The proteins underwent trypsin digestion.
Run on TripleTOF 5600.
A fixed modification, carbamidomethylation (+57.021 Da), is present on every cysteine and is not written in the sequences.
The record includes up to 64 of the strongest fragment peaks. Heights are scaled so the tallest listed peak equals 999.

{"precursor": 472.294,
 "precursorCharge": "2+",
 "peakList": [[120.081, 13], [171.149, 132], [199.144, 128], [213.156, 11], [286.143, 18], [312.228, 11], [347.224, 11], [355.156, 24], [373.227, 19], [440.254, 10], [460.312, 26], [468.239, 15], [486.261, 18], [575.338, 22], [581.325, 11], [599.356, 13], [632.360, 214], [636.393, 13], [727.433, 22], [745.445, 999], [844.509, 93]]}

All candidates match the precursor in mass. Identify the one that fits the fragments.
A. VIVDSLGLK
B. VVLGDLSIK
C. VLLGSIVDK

B; VVLGDLSIK.

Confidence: 0.99
Ions assigned: 347.224: y3, 460.312: y4, 575.338: y5, 632.360: y6, 745.445: y7, 373.227: y7 2+, 844.509: y8, 199.144: b2, 312.228: b3, 727.433: y7-H2O, 171.149: a2